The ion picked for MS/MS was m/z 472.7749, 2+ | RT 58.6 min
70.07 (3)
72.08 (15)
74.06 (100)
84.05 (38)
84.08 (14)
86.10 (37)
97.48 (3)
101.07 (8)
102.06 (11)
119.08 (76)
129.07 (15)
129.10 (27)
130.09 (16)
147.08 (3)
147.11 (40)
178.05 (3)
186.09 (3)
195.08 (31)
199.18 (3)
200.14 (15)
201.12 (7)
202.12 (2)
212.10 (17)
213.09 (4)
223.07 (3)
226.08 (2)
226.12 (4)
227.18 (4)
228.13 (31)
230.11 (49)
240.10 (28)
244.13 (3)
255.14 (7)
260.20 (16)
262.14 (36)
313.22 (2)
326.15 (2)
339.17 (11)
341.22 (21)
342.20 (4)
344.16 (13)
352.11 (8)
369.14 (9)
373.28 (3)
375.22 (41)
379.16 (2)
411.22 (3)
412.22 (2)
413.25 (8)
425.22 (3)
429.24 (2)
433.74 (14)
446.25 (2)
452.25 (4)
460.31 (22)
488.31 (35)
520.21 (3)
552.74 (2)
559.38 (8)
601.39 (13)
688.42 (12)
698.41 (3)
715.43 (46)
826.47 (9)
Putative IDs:
- TQNILLDK (prob. 99%)
Calculated mass: 943.5338 Da
Cleavages seen: 6 of 7
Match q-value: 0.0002
Source protein: Serine/threonine-protein kinase Nek8 (Nek8, Q91ZR4)
Measured neutral mass: 943.535 Da
Identified fragments: 147.11 is y1, 262.14 is y2, 375.22 is y3, 488.31 is y4, 601.39 is y5, 715.43 is y6, 230.11 is b2, 344.16 is b3, 129.10 is y1-H2O, 130.09 is y1-NH3, 244.13 is y2-H2O, 698.41 is y6-NH3, 826.47 is y7-NH3, 413.25 is y7-H2O²⁺, 212.10 is b2-H2O, 213.09 is b2-NH3, 326.15 is b3-H2O, 74.06 is a1, 202.12 is a2, 199.18 is internal IL-CO, 200.14 is internal NI-CO, 227.18 is internal IL, 228.13 is internal NI, 341.22 is internal NIL, 342.20 is internal LLD, 84.05 is imm Q-NH3, 84.08 is imm K-NH3, 86.10 is imm L/I, 101.07 is imm Q

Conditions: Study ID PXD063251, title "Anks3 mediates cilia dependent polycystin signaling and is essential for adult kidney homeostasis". The sample was obtained from Mus musculus. Recorded for this sample: strain: Pkd1 flox/flox; Pax8rtTA; TetOCre; material: primary kidney cell culture; extract: anti-Anks3 immunoprecipitate, 75 kDa gel band. Digestion: trypsin. Measurements were performed with Q Exactive Plus as the instrument.